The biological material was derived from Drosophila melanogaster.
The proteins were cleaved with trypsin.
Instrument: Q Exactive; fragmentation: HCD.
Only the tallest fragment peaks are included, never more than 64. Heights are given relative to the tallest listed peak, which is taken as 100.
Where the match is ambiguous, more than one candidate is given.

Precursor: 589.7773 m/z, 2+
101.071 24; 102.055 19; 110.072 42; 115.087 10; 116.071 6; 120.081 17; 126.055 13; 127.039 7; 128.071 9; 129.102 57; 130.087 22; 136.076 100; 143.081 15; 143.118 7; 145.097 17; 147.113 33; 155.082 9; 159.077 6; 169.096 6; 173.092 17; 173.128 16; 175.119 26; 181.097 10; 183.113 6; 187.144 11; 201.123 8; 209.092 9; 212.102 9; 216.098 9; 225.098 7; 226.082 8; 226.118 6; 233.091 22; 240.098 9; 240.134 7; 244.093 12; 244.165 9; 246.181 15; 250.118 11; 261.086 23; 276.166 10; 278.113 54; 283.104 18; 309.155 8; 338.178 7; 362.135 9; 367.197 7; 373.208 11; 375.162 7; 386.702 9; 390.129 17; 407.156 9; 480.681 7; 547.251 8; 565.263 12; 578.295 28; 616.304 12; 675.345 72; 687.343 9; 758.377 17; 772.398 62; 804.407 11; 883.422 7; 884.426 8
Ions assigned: 147.113 -> y1, 367.197 -> y3, 578.295 -> y5, 675.345 -> y6, 338.178 -> y6++, 772.398 -> y7, 386.702 -> y7++, 278.113 -> b2, 407.156 -> b3, 129.102 -> y1-H2O, 130.087 -> y1-NH3, 883.422 -> y8-H2O, 261.086 -> b2-NH3, 390.129 -> b3-NH3, 250.118 -> a2, 212.102 -> int. PN, 216.098 -> int. NE-CO, 226.082 -> int. NE-H2O, 244.093 -> int. NE, 309.155 -> int. PPN, 102.055 -> imm. E, 136.076 -> imm. Y, 884.426 -> y8-H2O M+1
Candidates, best first:
1. YNEPPPNYGK: 0.99
Monoisotopic mass: 1177.5404 Da
Explained intensity: 54%
Cleavages seen: 6 of 9
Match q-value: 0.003
From protein: RNA-binding protein cabeza (caz, Q27294)
Protein's organism: Drosophila melanogaster
Specificity: one end was not made by the enzyme